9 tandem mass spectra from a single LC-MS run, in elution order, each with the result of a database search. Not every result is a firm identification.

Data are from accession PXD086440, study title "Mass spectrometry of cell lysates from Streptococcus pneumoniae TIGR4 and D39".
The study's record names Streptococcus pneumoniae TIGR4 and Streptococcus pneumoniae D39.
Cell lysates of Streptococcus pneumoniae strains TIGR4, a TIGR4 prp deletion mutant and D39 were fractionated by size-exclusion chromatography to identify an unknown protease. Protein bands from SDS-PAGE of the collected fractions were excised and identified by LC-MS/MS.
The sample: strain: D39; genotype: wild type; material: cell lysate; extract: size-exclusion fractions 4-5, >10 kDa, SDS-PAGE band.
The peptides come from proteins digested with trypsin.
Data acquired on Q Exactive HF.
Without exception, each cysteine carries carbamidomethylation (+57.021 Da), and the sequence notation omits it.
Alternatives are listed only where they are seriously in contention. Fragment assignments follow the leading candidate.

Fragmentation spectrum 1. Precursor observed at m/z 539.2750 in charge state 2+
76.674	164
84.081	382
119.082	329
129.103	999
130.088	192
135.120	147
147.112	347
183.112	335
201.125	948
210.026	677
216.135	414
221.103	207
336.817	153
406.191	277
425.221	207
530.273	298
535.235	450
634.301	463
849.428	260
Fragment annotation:
147.112,y1+
406.191,y4+
535.235,y5+
634.301,y6+
849.428,y8+
425.221,y8++
129.103,y1-H2O+
130.088,y1-NH3+
201.125,a2+
530.273,precursor-H2O++
216.135,internal-SK
84.081,Imm-K-NH3
Candidate: EVSKVEGSDK
Confidence: confident
Mass error: +0.4 ppm | Intensity explained: 72%

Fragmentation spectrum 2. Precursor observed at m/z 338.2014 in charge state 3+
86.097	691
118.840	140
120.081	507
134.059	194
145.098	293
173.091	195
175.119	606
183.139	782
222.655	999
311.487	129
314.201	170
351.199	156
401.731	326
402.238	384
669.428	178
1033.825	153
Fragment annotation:
175.119,y1+
222.655,y3++
401.731,y7++
145.098,internal-TA-CO
173.091,internal-TA
86.097,Imm-L/I
Candidate: PITAADIRR
Confidence: probable
Mass error: -0.2 ppm | Intensity explained: 53%

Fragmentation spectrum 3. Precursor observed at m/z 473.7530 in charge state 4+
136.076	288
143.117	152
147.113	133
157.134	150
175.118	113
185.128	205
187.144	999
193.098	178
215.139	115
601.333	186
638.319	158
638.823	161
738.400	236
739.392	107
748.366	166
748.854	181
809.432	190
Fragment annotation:
175.118,y1+
601.333,y5+
738.400,y6+
809.432,y7+
638.319,y12++
748.366,y14++
185.128,b2+
157.134,a2+
136.076,Imm-Y
638.823,y12++ isotope
Candidate: IAVIGYGSQGHAHAQNLR
Confidence: probable
Mass error: +0.9 ppm | Intensity explained: 50%

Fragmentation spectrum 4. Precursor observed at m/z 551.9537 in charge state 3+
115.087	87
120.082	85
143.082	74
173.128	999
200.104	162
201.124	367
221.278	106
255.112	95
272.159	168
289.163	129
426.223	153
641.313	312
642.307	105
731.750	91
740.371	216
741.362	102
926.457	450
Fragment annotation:
289.163,y3+
426.223,y4+
641.313,y6+
926.457,y8+
201.124,b2+
272.159,b3+
173.128,a2+
115.087,internal-AA-CO
143.082,internal-AA
200.104,internal-AAG
Candidate: SLAAGASGIWVTNHGGR
Confidence: probable
Mass error: +0.6 ppm | Intensity explained: 78%

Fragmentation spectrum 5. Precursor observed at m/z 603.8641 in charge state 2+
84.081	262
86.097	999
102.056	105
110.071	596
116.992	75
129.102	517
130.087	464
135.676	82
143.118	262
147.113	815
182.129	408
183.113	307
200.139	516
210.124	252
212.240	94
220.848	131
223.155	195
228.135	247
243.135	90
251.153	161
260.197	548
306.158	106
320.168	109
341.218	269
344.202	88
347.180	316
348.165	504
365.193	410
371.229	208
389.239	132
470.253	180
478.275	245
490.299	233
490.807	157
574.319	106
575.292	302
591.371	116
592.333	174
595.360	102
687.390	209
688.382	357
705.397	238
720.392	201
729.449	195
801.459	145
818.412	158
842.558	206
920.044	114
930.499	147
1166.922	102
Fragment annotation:
147.113,y1+
260.197,y2+
389.239,y3+
729.449,y6+
490.299,y8++
228.135,b2+
365.193,b3+
478.275,b4+
705.397,b6+
129.102,y1-H2O+
130.087,y1-NH3+
371.229,y3-H2O+
210.124,b2-H2O+
347.180,b3-H2O+
348.165,b3-NH3+
575.292,b5-NH3+
687.390,b6-H2O+
688.382,b6-NH3+
344.202,b6-H2O++
801.459,b7-NH3+
930.499,b8-NH3+
200.139,a2+
243.135,internal-IE
341.218,internal-INI
84.081,Imm-K-NH3
86.097,Imm-L/I
102.056,Imm-E
110.071,Imm-H
Candidate: QVHINIIEIK
Confidence: confident
Mass error: +0.4 ppm | Intensity explained: 73%

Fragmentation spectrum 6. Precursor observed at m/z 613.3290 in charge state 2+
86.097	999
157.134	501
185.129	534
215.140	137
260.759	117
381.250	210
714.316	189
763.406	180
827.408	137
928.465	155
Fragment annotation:
714.316,y6+
827.408,y7+
185.129,b2+
381.250,b4-H2O+
157.134,a2+
215.140,internal-LT
86.097,Imm-L/I
Candidate: LALTIDM(ox)GTFK
Confidence: probable
Mass error: +0.8 ppm | Intensity explained: 86%

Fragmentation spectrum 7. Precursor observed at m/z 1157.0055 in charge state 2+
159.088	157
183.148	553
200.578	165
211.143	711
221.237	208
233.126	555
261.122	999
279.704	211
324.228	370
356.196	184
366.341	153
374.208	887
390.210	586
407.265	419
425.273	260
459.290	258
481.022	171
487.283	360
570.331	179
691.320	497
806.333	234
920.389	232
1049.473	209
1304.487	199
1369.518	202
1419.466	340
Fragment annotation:
390.210,y3+
691.320,y5+
806.333,y6+
920.389,y7+
261.122,b2+
374.208,b3+
487.283,b4+
356.196,b3-H2O+
570.331,b5-H2O+
233.126,a2+
183.148,internal-PI-CO
211.143,internal-PI
324.228,internal-PII
425.273,internal-PIIT
Candidate: YPIITIEDGM(ox)DENDWDGWK
Confidence: probable
Mass error: +0.9 ppm | Intensity explained: 71%

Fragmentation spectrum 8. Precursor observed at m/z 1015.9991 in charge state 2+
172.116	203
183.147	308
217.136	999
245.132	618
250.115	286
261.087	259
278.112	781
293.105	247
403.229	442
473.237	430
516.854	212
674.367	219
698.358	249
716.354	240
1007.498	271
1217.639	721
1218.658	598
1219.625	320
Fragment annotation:
403.229,y4+
1007.498,y10+
1217.639,y12+
245.132,b2+
217.136,a2+
278.112,internal-YN
473.237,internal-PIFD
Candidate: MLYNYEPIFDATAVANAK
Confidence: possible

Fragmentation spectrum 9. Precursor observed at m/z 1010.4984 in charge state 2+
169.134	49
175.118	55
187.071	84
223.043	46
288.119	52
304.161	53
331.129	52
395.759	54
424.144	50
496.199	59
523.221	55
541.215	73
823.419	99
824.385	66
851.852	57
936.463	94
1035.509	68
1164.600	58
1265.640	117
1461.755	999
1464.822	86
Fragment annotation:
175.118,y1+
304.161,y2+
936.463,y8+
1164.600,y10+
1265.640,y11+
1461.755,y13+
541.215,b6-H2O+
187.071,internal-GE
288.119,internal-GET
Candidate: GDGETVPVTEVIGYLGEER
Confidence: probable
Mass error: +1.3 ppm | Intensity explained: 68%